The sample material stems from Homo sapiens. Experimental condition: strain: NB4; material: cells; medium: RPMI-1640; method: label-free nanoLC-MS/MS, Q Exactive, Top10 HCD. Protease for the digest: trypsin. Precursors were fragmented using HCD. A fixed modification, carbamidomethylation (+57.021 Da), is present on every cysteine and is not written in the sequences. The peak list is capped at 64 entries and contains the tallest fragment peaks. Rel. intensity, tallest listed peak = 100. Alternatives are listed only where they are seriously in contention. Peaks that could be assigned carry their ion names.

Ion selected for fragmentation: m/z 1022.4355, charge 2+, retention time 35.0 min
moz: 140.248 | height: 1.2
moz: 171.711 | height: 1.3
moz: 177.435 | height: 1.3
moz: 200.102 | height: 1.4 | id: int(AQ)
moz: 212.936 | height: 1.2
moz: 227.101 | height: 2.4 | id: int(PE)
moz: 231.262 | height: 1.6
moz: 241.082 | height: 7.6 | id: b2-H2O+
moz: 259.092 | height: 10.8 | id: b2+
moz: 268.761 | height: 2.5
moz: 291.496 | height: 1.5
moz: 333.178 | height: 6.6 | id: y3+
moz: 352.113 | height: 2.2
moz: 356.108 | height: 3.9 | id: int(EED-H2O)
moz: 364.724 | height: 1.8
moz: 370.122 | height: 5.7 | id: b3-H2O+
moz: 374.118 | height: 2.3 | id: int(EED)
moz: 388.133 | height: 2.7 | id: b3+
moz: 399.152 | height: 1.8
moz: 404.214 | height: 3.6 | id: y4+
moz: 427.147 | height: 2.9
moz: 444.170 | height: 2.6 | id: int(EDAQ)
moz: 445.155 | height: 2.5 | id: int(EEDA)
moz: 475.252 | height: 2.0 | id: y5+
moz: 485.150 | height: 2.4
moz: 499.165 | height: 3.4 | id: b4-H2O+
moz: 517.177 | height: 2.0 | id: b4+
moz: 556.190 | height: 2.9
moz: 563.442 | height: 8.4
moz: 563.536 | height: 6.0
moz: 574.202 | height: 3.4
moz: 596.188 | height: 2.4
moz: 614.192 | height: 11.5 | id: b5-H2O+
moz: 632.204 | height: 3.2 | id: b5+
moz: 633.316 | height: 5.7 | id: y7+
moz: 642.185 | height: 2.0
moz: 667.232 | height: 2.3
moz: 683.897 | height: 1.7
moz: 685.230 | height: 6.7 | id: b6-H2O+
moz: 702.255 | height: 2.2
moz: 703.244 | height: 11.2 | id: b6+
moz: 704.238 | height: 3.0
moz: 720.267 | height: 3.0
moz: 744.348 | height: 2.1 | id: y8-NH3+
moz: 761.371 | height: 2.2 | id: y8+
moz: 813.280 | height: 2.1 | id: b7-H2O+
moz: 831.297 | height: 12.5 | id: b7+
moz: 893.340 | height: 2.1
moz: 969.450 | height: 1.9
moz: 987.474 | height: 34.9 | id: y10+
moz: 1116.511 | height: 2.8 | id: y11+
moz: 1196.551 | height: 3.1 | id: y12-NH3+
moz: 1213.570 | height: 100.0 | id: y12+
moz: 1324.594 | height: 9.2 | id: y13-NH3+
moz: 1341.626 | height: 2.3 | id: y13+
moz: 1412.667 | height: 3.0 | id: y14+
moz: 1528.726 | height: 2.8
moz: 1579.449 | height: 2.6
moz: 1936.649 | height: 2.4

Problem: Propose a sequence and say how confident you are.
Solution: EEEEDAQPEPEQGTAAGEK
Confidence: 0.99

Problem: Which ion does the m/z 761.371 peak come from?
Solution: The peak at m/z 761.371 is assigned to y8+, which represents the last 8 residues (QGTAAGEK), charge 1+.

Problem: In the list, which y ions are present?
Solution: y3, y4, y5, y7, y8, y10, y11, y12, y13 and y14.

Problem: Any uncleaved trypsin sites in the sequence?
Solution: None.

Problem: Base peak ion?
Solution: m/z 1213.570, ion y12+, the last 12 residues (PEPEQGTAAGEK), charge 1+.